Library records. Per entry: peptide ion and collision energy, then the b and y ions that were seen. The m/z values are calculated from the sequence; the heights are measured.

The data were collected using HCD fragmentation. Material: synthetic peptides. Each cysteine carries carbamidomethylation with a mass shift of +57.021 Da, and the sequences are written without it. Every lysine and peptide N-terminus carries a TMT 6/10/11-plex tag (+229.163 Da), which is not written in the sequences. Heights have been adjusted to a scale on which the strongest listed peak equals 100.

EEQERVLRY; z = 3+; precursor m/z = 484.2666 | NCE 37
182.081	63	y1
338.182	19	y2
353.722	16	y5(2+)
359.213	56	b1
451.232	60	b5(2+)
451.266	49	y3
482.272	41	y7(2+)
488.255	100	b2
500.767	35	b6(2+)
546.793	49	y8(2+)
557.309	62	b7(2+)
616.314	61	b3
745.357	52	b4

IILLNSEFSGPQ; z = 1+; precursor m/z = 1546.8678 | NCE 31
147.076	1	y1
244.129	19	y2
301.151	8	y3
343.254	48	b1
388.183	6	y4
456.338	76	b2
535.251	5	y5
569.422	100	b3
682.506	69	b4
751.326	1	y7
796.549	48	b5
883.581	27	b6
978.453	1	y9
1012.624	55	b7
1159.692	33	b8
1246.724	26	b9
1303.746	17	b10
1400.799	1	b11

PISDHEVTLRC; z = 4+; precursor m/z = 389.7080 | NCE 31
179.048	10	y1
224.620	2	y3(2+)
275.144	4	y4(2+)
335.150	31	y2
390.216	92	b5(2+)
448.234	55	y3
454.737	63	b6(2+)
457.729	3	y7(2+)
504.272	8	b7(2+)
549.281	100	y4
554.795	2	b8(2+)
642.366	14	b4
648.350	32	y5
777.392	9	y6

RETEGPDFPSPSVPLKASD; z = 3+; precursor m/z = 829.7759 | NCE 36
373.206	4	b4(2+)
386.271	3	b1
401.716	3	b5(2+)
430.258	10	y6(2+)
450.243	4	b6(2+)
507.756	100	b7(2+)
515.314	1	b2
571.835	1	y9(2+)
581.291	14	b8(2+)
629.817	8	b9(2+)
649.372	9	y4
673.333	7	b10(2+)
745.404	3	b4
762.456	4	y5
765.375	5	b12(2+)
802.426	2	b5
859.509	41	y6
958.577	2	y7
1014.505	20	b7
1045.609	2	y8
1142.662	6	y9
1161.574	5	b8
1229.694	2	y10
1326.747	2	y11
1345.659	2	b10

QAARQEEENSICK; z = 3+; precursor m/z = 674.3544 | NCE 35
268.657	7	y2(2+)
325.199	7	y3(2+)
328.706	15	b4(2+)
358.229	17	b1
376.276	34	y1
429.266	12	b2
457.256	19	b6(2+)
500.303	19	b3
521.778	20	b7(2+)
536.306	100	y2
586.299	42	b8(2+)
643.320	34	b9(2+)
649.390	31	y3
686.836	49	b10(2+)
736.422	25	y4
743.378	15	b11(2+)
796.899	7	y11(2+)
823.394	14	b12(2+)
832.417	53	y12(2+)
850.465	32	y5
979.508	10	y6
1042.548	8	b7
1108.551	15	y7
1171.590	8	b8
1237.593	7	y8
1285.633	10	b9
1485.750	7	b11

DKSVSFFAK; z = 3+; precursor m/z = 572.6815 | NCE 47
345.197	69	b1
351.731	13	b2(2+)
376.276	100	y1
395.247	48	b3(2+)
444.781	31	b4(2+)
447.313	77	y2
488.297	54	b5(2+)
561.832	16	b6(2+)
594.381	36	y3
635.366	11	b7(2+)
686.424	8	y8(2+)
741.450	14	y4
789.487	12	b3
828.482	19	y5
888.555	6	b4
927.550	3	y6
975.588	9	b5
1014.582	4	y7
1122.656	3	b6

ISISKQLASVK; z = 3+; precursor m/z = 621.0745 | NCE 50
343.254	77	b1
376.276	82	y1
430.286	100	b2
475.344	21	y2
494.334	12	b5(2+)
543.370	38	b3
558.363	24	b6(2+)
562.376	34	y3
614.905	11	b7(2+)
630.402	32	b4
633.413	31	y4
650.424	3	b8(2+)
693.940	3	b9(2+)
746.497	18	y5
874.556	10	y6
987.660	3	b5
1115.719	6	b6

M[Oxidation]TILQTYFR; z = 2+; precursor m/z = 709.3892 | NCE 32
175.119	75	y1
322.187	10	y2
377.206	24	b1
478.253	11	b2
485.251	13	y3
586.298	15	y4
591.337	24	b3
704.421	25	b4
714.357	20	y5
827.441	30	y6
832.480	17	b5
933.528	14	b6
940.525	100	y7
1041.573	54	y8
1096.591	12	b7
1243.659	7	b8

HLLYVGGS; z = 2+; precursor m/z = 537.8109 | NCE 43
106.050	11	y1
163.071	7	y2
220.093	2	y3
367.229	70	b1
480.313	100	b2
593.397	75	b3
756.461	15	b4

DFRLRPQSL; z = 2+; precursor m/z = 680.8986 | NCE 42
132.102	8	y1
219.134	10	y2
345.197	44	b1
381.229	2	b4(2+)
435.269	2	y7(2+)
444.245	20	y4
459.280	9	b5(2+)
492.266	7	b2
507.806	6	b6(2+)
508.804	100	y8(2+)
571.835	9	b7(2+)
600.346	14	y5
615.351	13	b8(2+)
713.430	17	y6
761.451	6	b4
1016.600	11	y8

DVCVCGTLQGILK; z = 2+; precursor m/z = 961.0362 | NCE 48
345.197	100	b1
376.276	25	y1
444.266	29	b2
489.360	12	y2
602.444	2	y3
604.296	37	b3
659.465	4	y4
703.365	9	b4
863.395	4	b5
920.417	4	b6
1021.464	3	b7

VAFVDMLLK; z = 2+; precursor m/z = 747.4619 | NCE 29
329.239	32	b1
376.276	56	y1
400.276	20	b2
489.360	21	y2
646.413	20	b4
733.484	81	y4
761.440	100	b5
848.511	27	y5
947.580	18	y6
1005.564	30	b7
1094.648	28	y7
1118.648	23	b8
1165.685	68	y8

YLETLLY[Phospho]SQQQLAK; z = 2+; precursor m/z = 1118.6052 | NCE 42
376.276	68	y1
393.234	100	b1
447.313	44	y2
506.318	39	b2
560.397	20	y3
635.360	67	b3
688.456	12	y4
736.408	71	b4
816.514	9	y5
849.492	45	b5
944.573	7	y6
962.576	35	b6
1031.605	5	y7
1205.606	7	b7
1274.634	7	y8

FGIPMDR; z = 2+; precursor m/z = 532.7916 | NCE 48
175.119	100	y1
290.146	6	y2
377.239	21	b1
421.186	2	y3
434.260	78	b2
518.239	20	y4
547.344	38	b3
631.323	1	y5
688.345	5	y6